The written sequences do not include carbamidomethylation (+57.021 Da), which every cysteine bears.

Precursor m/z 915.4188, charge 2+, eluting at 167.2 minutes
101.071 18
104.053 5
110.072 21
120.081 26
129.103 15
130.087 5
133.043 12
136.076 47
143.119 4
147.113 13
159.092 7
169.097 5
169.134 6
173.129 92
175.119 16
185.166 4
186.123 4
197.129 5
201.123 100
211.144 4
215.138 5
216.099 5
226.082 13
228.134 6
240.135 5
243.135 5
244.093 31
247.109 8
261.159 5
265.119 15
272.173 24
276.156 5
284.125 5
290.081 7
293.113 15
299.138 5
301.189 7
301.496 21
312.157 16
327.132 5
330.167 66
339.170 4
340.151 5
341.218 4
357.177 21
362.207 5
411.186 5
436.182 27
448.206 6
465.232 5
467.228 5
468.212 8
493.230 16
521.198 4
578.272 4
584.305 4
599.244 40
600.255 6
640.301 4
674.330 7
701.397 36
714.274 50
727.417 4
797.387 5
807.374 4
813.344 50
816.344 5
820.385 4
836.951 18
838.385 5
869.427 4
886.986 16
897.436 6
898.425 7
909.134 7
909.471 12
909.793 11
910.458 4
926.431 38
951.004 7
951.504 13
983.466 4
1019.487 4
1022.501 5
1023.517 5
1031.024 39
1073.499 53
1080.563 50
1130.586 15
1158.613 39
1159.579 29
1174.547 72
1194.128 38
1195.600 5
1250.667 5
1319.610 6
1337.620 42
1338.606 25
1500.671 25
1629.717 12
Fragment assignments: 147.113 y1 | 276.156 y2 | 436.182 y3 | 714.274 y5 | 813.344 y6 | 926.431 y7 | 1073.499 y8 | 1174.547 y9 | 1337.620 y10 | 1500.671 y11 | 1629.717 y12 | 201.123 b2 | 330.167 b3 | 493.230 b4 | 129.103 y1-H2O | 130.087 y1-NH3 | 1319.610 y10-H2O | 312.157 b3-H2O | 173.129 a2 | 465.232 a4 | 215.138 internal LE-CO | 243.135 internal LE | 247.109 internal YT-H2O | 261.159 internal FL | 265.119 internal YT | 290.081 internal CE | 293.113 internal EY | 299.138 internal YY-CO | 327.132 internal YY | 362.207 internal TFL | 120.081 Imm-F | 133.043 Imm-C(cam) | 136.076 Imm-Y
Interpretation: SLEYYTFLVDYCEK
P(correct): 99%
Elemental formula: C85H120N16O27S
Calculated mass: 1828.8230 Da
Cleavages seen: 11 of 13
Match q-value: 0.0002
Observed mass: 1828.823 Da
Cleavage: one end was not made by the enzyme
Residues whose order the peaks leave open: S1-L2, D10-Y11

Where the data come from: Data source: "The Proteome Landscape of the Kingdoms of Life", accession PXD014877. The peptides result from digestion with trypsin. The instrument was Q Exactive, and the fragmentation method was HCD.